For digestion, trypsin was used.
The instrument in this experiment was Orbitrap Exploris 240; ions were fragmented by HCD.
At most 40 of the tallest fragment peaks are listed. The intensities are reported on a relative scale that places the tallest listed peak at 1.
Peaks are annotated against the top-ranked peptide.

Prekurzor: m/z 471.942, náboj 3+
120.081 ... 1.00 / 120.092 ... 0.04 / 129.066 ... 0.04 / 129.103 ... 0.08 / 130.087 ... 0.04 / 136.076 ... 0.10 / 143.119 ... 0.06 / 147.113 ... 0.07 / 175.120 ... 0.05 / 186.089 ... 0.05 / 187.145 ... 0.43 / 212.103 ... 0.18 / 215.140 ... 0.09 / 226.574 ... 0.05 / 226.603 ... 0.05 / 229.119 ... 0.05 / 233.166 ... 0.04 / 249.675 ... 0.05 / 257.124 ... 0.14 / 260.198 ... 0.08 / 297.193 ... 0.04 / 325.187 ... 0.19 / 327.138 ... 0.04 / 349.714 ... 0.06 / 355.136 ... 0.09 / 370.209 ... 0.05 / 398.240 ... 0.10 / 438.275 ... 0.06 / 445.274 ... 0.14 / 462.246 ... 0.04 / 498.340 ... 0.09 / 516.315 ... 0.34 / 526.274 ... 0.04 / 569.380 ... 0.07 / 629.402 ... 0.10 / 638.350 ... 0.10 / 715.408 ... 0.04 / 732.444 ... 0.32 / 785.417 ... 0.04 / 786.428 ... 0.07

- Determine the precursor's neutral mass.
  The neutral mass is 1412.804 Da, from (m/z − 1.00728) × 3.

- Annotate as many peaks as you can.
  y1 147.113 | y2 260.198 | y4 445.274 | y5 516.315 | y6 629.402 | b2 212.103 | b3 325.187 | b4 438.275 | b6 638.350 | b7 785.417 | y1-H2O 129.103 | y1-NH3 130.087 | a3 297.193 | internal AG 129.066 | internal GQ 186.089 | internal AGQ 257.124 | internal IAGQ 370.209 | Imm-F 120.081

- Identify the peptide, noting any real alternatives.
  PNILAEFIAGQLK (99%)